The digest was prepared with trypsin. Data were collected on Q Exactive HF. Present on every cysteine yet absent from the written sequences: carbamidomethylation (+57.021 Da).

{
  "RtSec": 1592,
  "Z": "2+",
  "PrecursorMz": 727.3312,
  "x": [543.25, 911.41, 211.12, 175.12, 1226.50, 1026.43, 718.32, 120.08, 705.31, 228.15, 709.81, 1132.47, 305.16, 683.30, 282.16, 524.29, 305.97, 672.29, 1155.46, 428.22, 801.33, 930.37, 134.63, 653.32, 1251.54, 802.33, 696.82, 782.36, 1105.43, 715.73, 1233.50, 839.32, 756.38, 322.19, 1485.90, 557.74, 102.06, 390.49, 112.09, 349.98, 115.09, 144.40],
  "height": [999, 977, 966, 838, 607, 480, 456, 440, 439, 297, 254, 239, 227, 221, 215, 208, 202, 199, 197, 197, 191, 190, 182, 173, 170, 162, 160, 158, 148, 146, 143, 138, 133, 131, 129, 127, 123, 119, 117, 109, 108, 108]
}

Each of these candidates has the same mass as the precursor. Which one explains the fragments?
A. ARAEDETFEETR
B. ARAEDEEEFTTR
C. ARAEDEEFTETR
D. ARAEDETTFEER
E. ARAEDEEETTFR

E: ARAEDEEETTFR.

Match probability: 99%
Peak identities: 102.06: imm(E) | 112.09: imm(R-NH3) | 120.08: imm(F) | 175.12: y(1) | 211.12: b(2)-NH3 | 228.15: b(2) | 282.16: b(3)-NH3 | 305.16: y(2)-NH3 | 322.19: y(2) | 428.22: b(4) | 524.29: y(4) | 543.25: b(5) | 557.74: b(10)-H2O^2+ | 653.32: y(5) | 672.29: b(6) | 683.30: y(11)-NH3^2+ | 718.32: precursor-H2O^2+ | 782.36: y(6) | 801.33: b(7) | 911.41: y(7) | 930.37: b(8) | 1026.43: y(8) | 1132.47: b(10) | 1155.46: y(9) | 1226.50: y(10)